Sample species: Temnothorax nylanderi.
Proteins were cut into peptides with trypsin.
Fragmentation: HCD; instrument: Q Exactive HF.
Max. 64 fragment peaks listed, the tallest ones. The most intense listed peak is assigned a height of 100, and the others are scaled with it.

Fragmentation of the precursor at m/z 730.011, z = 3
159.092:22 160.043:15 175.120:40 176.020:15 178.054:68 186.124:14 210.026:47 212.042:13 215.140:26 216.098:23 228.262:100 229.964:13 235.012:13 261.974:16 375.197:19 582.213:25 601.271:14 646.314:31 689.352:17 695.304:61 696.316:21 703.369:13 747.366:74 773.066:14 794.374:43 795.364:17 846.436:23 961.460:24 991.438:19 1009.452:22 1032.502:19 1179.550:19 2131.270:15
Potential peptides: {"(+42.01)-ASHDELVSQFADVTGVDAER": "99%"}
Modifications: acetylation on the N-terminus | Molecular formula: C92H142N26O36 | Theoretical neutral mass: 2187.0080 Da | Cleavages seen: 11 of 19
Fragment annotation: 175.120 y1; 216.098 internal SQ; 375.197 y3; 582.213 b5; 646.314 y6; 695.304 b6; 747.366 y7; 794.374 b7; 846.436 y8; 961.460 y9; 991.438 b9-H2O; 1009.452 b9; 1032.502 y10; 1179.550 y11